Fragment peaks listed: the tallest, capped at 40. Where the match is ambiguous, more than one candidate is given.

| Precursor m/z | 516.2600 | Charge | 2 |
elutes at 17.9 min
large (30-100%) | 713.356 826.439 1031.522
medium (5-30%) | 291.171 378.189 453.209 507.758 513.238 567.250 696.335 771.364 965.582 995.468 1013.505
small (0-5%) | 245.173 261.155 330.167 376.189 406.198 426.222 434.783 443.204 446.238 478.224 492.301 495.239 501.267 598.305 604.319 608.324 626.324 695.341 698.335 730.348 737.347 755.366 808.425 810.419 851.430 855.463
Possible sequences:
- [Acetyl]-YLSLHDNK [0.85]
- anything else [0.15]
Molecular formula: C46H70N12O15
Calculated monoisotopic mass: 1030.5084 Da
Error: -2.8 ppm
Explained intensity: 54%
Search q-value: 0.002
Source protein: WD repeat-containing protein 82 (WDR82, Q6UXN9)
Location: 91-98
Protein's organism: Homo sapiens
Order not fixed by the main ion series: H5-D6
Fragment matches: {"y(2)": 261.16, "a(2)": 291.17, "b(3)": 406.20, "b(7)²⁺": 443.20, "int SLHD": 453.21, "b(4)-H2O": 501.27, "y(4)": 513.24, "y(5)": 626.32, "y(6)-H2O": 695.34, "y(6)-NH3": 696.34, "y(6)": 713.36, "b(6)": 771.36, "y(7)-H2O": 808.43, "y(7)": 826.44}

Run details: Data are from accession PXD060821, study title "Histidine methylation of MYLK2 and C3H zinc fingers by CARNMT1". The study covers Caenorhabditis elegans and Homo sapiens. Sample conditions: strain: Flp-In T-REx 293 (HEK293-derived). Protease for the digest: trypsin. Tandem mass spectra were obtained on timsTOF Pro.